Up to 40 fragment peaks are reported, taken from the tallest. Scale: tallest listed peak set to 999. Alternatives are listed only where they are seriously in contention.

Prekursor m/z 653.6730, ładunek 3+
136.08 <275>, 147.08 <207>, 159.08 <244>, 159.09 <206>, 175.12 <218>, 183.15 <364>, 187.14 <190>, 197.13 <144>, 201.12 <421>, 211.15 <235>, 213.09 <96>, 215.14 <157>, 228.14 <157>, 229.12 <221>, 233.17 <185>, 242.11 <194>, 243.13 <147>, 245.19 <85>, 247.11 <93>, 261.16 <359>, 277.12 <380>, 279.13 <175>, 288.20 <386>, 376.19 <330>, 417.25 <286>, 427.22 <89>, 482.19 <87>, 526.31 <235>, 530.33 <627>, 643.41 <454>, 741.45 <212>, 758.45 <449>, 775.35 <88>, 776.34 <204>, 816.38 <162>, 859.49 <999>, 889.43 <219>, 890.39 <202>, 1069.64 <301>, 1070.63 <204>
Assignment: GTTEESAVDPLTDILELR (0.99)
Modified residues: none
Monoisotopic mass: 1957.9844 Da
Error: +6.5 ppm
Bonds covered: 10 of 17
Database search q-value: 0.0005
Measured neutral mass: 1957.997 Da
Labelled peaks: 159.08: b2, 175.12: y1, 183.15: int PL-CO, 187.14: int LT-CO, 197.13: int LT-H2O, 201.12: int DI-CO, 211.15: int PL, 213.09: int DP, 215.14: int LT, 229.12: int DI, 242.11: b3-H2O, 243.13: int LE, 288.20: y2, 417.25: y3, 427.22: int DPLT, 526.31: y9-H2O²⁺, 530.33: y4, 643.41: y5, 758.45: y6, 775.35: b8, 859.49: y7, 890.39: b9, 1069.64: y9

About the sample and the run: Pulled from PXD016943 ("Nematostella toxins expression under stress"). The sample comes from Nematostella vectensis. Experimental condition: material: whole polyps (3 females pooled); strain: North Carolina population; treatment: control (20 °C, normal conditions). Proteins were proteolysed with trypsin. Spectra from Q Exactive, fragmentation method HCD.